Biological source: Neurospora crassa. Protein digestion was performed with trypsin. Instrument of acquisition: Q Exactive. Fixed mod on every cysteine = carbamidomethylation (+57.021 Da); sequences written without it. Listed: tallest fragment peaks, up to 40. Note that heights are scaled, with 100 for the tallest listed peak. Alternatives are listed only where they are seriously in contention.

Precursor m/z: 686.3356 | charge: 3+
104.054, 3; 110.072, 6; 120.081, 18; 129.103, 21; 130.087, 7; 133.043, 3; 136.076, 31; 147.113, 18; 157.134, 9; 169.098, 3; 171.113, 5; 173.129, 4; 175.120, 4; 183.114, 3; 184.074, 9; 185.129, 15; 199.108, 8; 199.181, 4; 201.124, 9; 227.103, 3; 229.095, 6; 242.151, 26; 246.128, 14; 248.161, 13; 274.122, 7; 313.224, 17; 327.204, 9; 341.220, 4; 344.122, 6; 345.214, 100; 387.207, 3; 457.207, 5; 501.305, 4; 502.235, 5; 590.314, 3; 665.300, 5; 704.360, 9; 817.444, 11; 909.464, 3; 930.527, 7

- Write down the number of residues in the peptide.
  17 residues.

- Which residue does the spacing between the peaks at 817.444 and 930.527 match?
  The two peaks differ by 113.083; this matches leucine or isoleucine (L/I), residue mass 113.084.

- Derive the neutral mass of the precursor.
  Multiplying (m/z − 1.00728) by 3 gives a neutral mass of 2055.985 Da.

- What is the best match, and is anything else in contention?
  CLLDYYNNALLNNDITK
Match confidence: high

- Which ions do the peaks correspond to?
  y1-H2O 129.10 | y1-NH3 130.09 | a1 133.04 | immonium Y 136.08 | y1 147.11 | a2 246.13 | y2 248.16 | b2 274.12 | internal LLN 341.22 | internal NND 344.12 | b3 387.21 | internal LNND 457.21 | b4 502.24 | y5 590.31 | b5 665.30 | y6 704.36 | y7 817.44 | y8 930.53

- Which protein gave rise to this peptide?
  HTH La-type RNA-binding domain-containing protein (NCU02720, Q7SGC9), residues 911 to 927.